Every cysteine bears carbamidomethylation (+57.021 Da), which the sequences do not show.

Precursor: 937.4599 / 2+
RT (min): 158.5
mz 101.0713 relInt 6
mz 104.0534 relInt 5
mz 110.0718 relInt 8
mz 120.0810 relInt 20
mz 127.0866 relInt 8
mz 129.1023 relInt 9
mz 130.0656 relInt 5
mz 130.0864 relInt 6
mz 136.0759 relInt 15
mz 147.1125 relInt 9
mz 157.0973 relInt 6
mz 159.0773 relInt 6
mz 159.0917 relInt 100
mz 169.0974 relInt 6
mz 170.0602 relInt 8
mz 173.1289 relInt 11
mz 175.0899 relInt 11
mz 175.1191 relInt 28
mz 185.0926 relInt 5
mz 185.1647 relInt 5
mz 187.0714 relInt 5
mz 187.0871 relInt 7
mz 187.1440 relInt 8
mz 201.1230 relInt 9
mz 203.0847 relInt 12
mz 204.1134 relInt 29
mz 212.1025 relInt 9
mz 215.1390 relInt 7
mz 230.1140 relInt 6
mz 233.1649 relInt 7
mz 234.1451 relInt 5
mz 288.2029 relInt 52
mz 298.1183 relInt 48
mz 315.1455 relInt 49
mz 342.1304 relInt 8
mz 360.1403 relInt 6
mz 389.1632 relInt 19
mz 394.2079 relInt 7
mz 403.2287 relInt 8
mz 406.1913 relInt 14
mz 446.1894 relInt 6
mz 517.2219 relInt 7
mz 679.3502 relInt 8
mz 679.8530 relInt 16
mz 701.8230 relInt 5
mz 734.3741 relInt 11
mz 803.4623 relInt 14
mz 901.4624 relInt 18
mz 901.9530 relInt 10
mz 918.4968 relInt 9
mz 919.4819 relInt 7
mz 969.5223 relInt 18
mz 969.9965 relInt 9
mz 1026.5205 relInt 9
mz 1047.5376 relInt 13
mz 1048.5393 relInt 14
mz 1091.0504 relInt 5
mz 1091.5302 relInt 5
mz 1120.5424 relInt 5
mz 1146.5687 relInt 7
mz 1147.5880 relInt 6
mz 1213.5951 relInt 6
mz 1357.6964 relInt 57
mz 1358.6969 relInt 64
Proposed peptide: AMWQPNVEDSTVLDLR - 99%
Elemental formula: C81H128N22O27S
Theoretical neutral mass: 1872.9040 Da
Precursor mass error: +0.7 ppm
Matched intensity: 58%
Protein's organism: Homo sapiens
Residues whose order the peaks leave open: A1-M2, P5-V7, S10-L13
Identified fragments:
159.0917 → W immonium
1358.6969 → y12 isotope
1357.6964 → y12
288.2029 → y2
315.1455 → WQ internal
175.1191 → y1
389.1632 → b3
901.4624 → y8-17
1048.5393 → y9 isotope
803.4623 → y7
1047.5376 → y9
203.0847 → b2
175.0899 → a2
173.1289 → TV-28 internal
734.3741 → y13-18(2+)
201.1230 → TV internal
918.4968 → y8
212.1025 → PN internal
403.2287 → y3
679.3502 → y12(2+)
517.2219 → b4
101.0713 → Q immonium
104.0534 → M immonium

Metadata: The sample was prepared from Homo sapiens. Fragmentation = HCD.